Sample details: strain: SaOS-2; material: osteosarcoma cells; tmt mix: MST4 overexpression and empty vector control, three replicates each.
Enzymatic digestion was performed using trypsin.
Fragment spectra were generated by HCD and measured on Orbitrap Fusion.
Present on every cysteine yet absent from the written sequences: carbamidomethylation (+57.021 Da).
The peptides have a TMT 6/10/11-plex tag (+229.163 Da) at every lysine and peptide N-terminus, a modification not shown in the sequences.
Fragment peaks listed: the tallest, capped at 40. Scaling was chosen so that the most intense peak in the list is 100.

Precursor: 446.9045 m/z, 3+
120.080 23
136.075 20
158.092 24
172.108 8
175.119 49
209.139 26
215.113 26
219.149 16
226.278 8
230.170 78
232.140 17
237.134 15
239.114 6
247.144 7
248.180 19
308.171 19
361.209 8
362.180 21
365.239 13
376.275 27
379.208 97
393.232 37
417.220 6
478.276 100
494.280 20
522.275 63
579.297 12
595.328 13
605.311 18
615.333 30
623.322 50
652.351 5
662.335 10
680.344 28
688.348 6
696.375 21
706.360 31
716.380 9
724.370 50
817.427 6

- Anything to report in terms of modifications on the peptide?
  No, there is none to report.

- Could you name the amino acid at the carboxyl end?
  Arginine, i.e. R.

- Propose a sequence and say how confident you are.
  YETTHVFGR
P(correct): 99%
Runners-up: none

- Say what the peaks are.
  120.080 is imm(F), 136.075 is imm(Y), 158.092 is y1-NH3, 175.119 is y1, 209.139 is internal-HV-CO, 215.113 is y2-NH3, 219.149 is internal-VF-CO, 230.170 is intact tag, 232.140 is y2, 237.134 is internal-HV, 239.114 is internal-TH, 247.144 is internal-VF, 308.171 is y5++, 362.180 is y3-NH3, 365.239 is a1, 379.208 is y3, 393.232 is b1, 478.276 is y4, 494.280 is a2, 522.275 is b2, 595.328 is a3, 605.311 is b3-H2O, 615.333 is y5, 623.322 is b3, 696.375 is a4, 706.360 is b4-H2O, 716.380 is y6, 724.370 is b4, 817.427 is y7

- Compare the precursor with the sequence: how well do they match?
  Expected m/z 446.9050; deviation -1.1 ppm.

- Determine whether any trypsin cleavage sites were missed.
  Missed sites: 0.

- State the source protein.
  Histone acetyltransferase KAT2A (KAT2A, Q92830), residues 311 to 319.